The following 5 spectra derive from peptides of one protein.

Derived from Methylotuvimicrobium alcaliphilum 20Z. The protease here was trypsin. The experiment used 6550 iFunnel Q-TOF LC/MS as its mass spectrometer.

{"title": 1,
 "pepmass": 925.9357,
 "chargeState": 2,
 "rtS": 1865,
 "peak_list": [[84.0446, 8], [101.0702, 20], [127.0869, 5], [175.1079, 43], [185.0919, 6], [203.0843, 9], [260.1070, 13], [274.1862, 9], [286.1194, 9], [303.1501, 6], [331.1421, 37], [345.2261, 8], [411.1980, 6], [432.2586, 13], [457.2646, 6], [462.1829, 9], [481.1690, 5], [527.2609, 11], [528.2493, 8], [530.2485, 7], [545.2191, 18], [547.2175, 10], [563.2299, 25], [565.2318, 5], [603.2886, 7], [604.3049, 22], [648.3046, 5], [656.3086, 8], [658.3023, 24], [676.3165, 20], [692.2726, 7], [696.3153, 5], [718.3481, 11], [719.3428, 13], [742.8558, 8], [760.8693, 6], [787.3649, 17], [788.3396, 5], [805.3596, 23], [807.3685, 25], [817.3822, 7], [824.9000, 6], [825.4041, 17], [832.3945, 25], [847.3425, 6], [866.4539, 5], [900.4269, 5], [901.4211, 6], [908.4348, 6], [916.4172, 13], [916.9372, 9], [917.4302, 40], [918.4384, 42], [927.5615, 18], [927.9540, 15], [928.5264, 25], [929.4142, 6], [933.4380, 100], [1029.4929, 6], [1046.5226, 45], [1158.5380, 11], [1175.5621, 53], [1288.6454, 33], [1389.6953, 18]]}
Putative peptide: AMQMTLEITNNGDSAVR 99%
Marked peaks:
- y9, 933.4380
- y11, 1175.5621
- y10, 1046.5226
- b8, 918.4384
- parent-NH3^2, 917.4302
- b3, 331.1421
- y12, 1288.6454
- y8, 832.3945
- b5, 563.2299
- b6-H2O, 658.3023
- b7, 805.3596
- y6, 604.3049
- b6, 676.3165
- Imm-Q, 101.0702
- b5-H2O, 545.2191
- y13, 1389.6953
- y4, 432.2586
- y9-NH3, 916.4172
- internal MQ, 260.1070
- y7, 718.3481
- y11-NH3, 1158.5380
- b2, 203.0843
- b4, 462.1829
- y2, 274.1862
- parent-H2O^2, 916.9372
- Imm-E-H2O, 84.0446
- y3, 345.2261
- y15^2, 824.9000
- y10-NH3, 1029.4929
- b8-NH3, 901.4211
- y14^2, 760.8693
- internal TLEI, 457.2646
- a3, 303.1501
- b7-NH3, 788.3396
- b8-H2O, 900.4269

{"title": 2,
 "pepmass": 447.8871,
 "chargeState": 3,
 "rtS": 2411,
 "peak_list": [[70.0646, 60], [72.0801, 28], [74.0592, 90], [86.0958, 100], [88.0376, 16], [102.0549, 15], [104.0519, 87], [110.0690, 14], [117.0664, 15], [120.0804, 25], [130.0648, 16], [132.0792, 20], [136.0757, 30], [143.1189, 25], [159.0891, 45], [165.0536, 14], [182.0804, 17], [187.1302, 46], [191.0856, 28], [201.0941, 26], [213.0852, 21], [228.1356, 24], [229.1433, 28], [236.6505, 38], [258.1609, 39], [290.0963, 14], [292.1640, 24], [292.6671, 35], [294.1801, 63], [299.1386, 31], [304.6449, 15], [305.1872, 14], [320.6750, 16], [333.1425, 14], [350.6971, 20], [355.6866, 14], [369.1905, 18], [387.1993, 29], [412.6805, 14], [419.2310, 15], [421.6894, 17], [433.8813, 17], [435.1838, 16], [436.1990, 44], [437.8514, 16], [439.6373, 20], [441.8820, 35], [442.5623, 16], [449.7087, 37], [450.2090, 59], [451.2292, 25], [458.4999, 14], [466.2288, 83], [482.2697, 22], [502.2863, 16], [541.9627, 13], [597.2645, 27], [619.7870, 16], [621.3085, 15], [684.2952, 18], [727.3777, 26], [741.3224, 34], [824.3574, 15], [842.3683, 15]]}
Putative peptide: WVTITGSMGDFK 99%
Marked peaks:
- Imm-L/I, 86.0958
- y1^2, 74.0592
- Imm-M, 104.0519
- y4, 466.2288
- y2, 294.1801
- Imm-W, 159.0891
- a2, 258.1609
- parent-H2O^3, 441.8820
- y7, 741.3224
- y5^2, 299.1386
- b3, 387.1993
- Imm-V, 72.0801
- y5, 597.2645
- b7-H2O, 727.3777
- Imm-F, 120.0804
- b4-H2O, 482.2697
- b3-H2O, 369.1905
- y6, 684.2952
- y8^2, 421.6894
- Imm-D, 88.0376
- y8, 842.3683
- y8-H2O, 824.3574
- y8-H2O^2, 412.6805

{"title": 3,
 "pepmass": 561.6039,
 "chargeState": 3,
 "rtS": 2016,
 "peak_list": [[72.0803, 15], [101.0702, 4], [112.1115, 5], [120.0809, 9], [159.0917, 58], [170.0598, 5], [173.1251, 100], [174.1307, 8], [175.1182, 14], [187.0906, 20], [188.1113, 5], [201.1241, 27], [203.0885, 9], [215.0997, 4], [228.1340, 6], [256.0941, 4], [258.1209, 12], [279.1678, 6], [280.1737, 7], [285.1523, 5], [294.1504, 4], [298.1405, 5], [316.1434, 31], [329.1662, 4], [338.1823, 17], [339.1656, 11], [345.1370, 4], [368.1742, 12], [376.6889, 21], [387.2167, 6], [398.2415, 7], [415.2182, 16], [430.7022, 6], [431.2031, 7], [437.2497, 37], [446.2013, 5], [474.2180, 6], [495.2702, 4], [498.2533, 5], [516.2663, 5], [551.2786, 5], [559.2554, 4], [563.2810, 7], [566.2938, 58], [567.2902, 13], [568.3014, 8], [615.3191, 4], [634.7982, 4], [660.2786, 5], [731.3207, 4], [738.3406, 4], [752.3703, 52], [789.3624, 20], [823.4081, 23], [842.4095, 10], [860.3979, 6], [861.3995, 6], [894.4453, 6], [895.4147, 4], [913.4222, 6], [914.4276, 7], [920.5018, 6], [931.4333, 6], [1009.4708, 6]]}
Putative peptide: TVDVTASDAAWEVYR 99%
Marked peaks:
- Imm-W, 159.0917
- y4, 566.2938
- y5, 752.3703
- y3, 437.2497
- b2, 201.1241
- y6, 823.4081
- y5^2, 376.6889
- b8, 789.3624
- y2, 338.1823
- b4, 415.2182
- Imm-V, 72.0803
- y1, 175.1182
- y5-NH3^2, 368.1742
- internal AW, 258.1209
- b10-H2O 13C, 914.4276
- b9 13C, 861.3995
- b10-H2O, 913.4222
- b9, 860.3979
- y7, 894.4453
- y8, 1009.4708
- b10, 931.4333
- b5, 516.2663
- b3-H2O, 298.1405
- b5-H2O, 498.2533
- internal ASDA, 345.1370
- y11^2, 634.7982

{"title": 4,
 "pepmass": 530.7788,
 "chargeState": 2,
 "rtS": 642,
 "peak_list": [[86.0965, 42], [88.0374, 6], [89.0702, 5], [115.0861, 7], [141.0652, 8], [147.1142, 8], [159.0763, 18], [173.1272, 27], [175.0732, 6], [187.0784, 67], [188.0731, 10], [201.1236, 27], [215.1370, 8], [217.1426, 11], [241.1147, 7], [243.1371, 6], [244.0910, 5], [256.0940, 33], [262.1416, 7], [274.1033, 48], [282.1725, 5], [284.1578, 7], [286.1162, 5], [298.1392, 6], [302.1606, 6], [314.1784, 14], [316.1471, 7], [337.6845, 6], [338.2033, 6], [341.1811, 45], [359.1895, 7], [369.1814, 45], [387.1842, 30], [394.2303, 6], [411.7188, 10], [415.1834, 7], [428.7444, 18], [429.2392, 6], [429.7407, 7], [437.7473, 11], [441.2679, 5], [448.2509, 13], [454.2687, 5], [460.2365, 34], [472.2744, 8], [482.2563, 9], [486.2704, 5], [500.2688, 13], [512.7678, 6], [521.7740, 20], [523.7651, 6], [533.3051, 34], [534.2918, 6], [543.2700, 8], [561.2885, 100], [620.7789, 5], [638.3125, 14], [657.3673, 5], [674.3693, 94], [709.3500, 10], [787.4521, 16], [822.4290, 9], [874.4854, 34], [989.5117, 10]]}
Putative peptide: ADSLITPTDK 99%
Marked peaks:
- y5, 561.2885
- y6, 674.3693
- b3, 274.1033
- b4-H2O, 369.1814
- Imm-L/I, 86.0965
- y8, 874.4854
- y4, 460.2365
- b3-H2O, 256.0940
- b4, 387.1842
- internal SL, 201.1236
- internal SL-CO, 173.1272
- parent-H2O^2, 521.7740
- a2, 159.0763
- y8-H2O^2, 428.7444
- y7, 787.4521
- b5, 500.2688
- y8^2, 437.7473
- y9, 989.5117
- b5-H2O, 482.2563
- internal IT, 215.1370
- a5, 472.2744
- y1, 147.1142
- y5-H2O, 543.2700
- internal DSL, 316.1471
- y2, 262.1416
- internal TPTD, 415.1834
- a4, 359.1895
- y6^2, 337.6845
- y8-NH3^2, 429.2392
- internal DSL-H2O, 298.1392
- y7^2, 394.2303

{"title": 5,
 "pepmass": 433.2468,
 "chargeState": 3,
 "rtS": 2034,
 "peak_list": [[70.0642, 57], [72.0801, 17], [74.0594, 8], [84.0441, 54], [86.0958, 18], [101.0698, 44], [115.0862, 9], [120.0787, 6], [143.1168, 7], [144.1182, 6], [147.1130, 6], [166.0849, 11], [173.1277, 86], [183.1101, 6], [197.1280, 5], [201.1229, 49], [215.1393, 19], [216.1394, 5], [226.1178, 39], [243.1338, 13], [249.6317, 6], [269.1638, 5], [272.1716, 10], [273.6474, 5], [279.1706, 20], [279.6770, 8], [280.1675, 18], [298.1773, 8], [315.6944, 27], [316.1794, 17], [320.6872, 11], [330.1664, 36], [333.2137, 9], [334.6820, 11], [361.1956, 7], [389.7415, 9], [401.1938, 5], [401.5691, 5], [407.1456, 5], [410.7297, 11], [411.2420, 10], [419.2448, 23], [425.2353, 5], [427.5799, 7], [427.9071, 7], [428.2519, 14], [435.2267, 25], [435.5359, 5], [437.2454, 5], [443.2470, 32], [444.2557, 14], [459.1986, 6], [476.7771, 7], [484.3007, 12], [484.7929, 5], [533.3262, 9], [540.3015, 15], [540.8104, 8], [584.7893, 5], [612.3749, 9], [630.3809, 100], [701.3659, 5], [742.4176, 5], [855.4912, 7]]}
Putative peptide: SLELPQPTVSVK 99%
Marked peaks:
- y6, 630.3809
- a2, 173.1277
- Imm-P, 70.0642
- Imm-E-H2O, 84.0441
- b2, 201.1229
- Imm-Q, 101.0698
- internal PQ, 226.1178
- b3, 330.1664
- b4, 443.2470
- y6^2, 315.6944
- y8-H2O^2, 419.2448
- internal LE-CO, 215.1393
- internal PTV-H2O, 280.1675
- Imm-L/I, 86.0958
- Imm-V, 72.0801
- b5, 540.3015
- y8^2, 428.2519
- internal LE, 243.1338
- y3, 333.2137
- y6-H2O, 612.3749
- y5, 533.3262
- y10-NH3^2, 540.8104
- y1^2, 74.0594
- internal PTV, 298.1773
- y8, 855.4912
- parent-NH3^3, 427.5799
- b2-H2O, 183.1101
- y1, 147.1130
- y9^2, 484.7929
- b4-H2O, 425.2353

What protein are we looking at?
Particulate methane monooxygenase, B subunit (pmoB, G4SZ64).

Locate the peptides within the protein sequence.
WVTITGSMGDFK (156-167), ADSLITPTDK (224-233), SLELPQPTVSVK (274-285), AMQMTLEITNNGDSAVR (297-313), TVDVTASDAAWEVYR (361-375).

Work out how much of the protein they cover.
Coverage: 66 of 414 residues, 16%.